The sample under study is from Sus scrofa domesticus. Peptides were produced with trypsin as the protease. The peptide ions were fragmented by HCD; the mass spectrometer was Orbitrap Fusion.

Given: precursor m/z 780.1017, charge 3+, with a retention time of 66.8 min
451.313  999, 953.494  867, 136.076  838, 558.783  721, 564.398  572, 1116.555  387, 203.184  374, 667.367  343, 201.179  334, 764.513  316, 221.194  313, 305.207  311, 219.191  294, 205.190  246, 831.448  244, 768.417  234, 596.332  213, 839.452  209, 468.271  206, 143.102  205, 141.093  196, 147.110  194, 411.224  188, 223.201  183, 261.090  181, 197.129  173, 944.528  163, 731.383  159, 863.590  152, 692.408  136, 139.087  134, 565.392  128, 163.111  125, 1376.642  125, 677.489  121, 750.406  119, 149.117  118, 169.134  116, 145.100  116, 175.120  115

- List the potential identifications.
  [iTRAQ8plex]-YGAATANYMEVVSLLK[iTRAQ8plex]
Probability: 0.99

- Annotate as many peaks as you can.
  136.076 = immonium Y; 261.090 = internal ME; 451.313 = y1; 468.271 = b1; 564.398 = y2; 596.332 = b3; 667.367 = b4; 677.489 = y3; 750.406 = b5-H2O; 764.513 = y4; 768.417 = b5; 839.452 = b6; 863.590 = y5; 953.494 = b7; 1116.555 = b8; 1376.642 = b10

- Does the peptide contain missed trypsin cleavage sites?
  No, none.